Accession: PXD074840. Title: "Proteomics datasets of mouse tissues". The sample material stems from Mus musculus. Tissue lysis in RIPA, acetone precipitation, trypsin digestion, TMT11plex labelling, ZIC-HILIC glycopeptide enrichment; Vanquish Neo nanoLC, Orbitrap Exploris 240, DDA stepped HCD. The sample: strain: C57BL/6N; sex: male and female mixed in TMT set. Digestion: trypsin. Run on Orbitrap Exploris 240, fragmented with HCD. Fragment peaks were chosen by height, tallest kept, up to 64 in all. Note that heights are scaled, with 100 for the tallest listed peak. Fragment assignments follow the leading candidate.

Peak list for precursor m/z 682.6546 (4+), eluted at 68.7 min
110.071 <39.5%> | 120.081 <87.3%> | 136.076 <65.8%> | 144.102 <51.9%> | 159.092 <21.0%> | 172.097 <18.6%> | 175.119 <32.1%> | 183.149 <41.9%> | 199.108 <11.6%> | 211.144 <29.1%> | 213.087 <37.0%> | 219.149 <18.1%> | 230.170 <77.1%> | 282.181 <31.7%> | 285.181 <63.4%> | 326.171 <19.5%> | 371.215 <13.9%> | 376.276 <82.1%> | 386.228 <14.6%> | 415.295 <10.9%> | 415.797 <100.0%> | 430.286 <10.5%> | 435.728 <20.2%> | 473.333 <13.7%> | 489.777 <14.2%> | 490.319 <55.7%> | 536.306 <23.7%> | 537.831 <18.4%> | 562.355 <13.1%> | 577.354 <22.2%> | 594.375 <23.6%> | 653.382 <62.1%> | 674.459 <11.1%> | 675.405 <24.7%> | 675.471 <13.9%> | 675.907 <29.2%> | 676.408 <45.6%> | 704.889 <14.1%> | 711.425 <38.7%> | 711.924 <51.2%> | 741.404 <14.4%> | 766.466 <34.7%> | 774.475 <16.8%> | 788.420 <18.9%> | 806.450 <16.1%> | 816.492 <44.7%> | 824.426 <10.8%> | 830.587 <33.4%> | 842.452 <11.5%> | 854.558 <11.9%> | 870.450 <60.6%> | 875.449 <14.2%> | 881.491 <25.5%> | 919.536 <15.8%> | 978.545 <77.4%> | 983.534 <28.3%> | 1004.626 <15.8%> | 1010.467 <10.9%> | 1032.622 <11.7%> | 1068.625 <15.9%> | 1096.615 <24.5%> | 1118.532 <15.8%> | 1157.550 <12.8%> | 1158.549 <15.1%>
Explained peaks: 136.076 imm(Y) | 230.170 tag ion | 282.181 PLA internal | 376.276 y1 | 415.797 y3++ | 435.728 b7++ | 537.831 y5++ | 594.375 y6++ | 675.907 y7++ | 676.408 y7++ isotope | 711.425 y8++ | 711.924 y8++ isotope | 741.404 b6 | 806.450 b7-CH4SO | 816.492 y10++ | 830.587 y3 | 842.452 a7 | 870.450 b7 | 919.536 b8-CH4SO | 983.534 b8 | 1032.622 b9-CH4SO | 1068.625 a9 | 1096.615 b9
Suggested sequence: M(ox)LRPLNELLPLAYIEDPK(tmt)K(tmt) - 0.70; MLRP(ox)LNELLPLAYIEDPK(tmt)K(tmt) - 0.25
Organism: Mus musculus | Measured neutral mass: 2726.589 Da